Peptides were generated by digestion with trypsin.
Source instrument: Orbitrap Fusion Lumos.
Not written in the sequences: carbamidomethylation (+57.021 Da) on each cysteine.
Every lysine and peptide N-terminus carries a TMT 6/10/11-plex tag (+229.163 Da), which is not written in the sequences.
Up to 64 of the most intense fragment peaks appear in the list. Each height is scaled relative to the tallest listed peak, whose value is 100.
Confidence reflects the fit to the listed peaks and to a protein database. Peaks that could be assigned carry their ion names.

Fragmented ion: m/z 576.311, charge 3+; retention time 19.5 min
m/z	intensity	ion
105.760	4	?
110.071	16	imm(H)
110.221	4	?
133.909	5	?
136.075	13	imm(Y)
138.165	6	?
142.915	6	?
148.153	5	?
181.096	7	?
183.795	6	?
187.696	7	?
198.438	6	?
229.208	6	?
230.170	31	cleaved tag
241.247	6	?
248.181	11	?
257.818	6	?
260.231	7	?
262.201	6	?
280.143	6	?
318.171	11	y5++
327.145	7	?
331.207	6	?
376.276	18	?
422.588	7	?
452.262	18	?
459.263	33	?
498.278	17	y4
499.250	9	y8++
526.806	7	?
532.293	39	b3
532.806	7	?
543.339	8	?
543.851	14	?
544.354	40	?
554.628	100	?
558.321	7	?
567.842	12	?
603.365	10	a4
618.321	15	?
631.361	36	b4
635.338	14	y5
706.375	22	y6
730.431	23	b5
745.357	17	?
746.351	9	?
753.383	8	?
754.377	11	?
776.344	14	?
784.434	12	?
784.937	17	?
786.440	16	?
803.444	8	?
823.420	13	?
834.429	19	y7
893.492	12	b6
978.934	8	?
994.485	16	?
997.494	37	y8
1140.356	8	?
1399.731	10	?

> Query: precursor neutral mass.
Neutral mass: 1725.911 Da; formula: (m/z − 1.00728) × 3.

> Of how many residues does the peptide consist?
It has 13 residues.

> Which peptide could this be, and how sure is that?
STNVVYQAHHVSR, 99%

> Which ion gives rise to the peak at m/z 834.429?
The signal at m/z 834.429 corresponds to y7, namely the last 7 residues (QAHHVSR), charge 1+.

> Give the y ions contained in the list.
y4, y5, y6, y7 and y8.

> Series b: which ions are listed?
b3, b4, b5 and b6.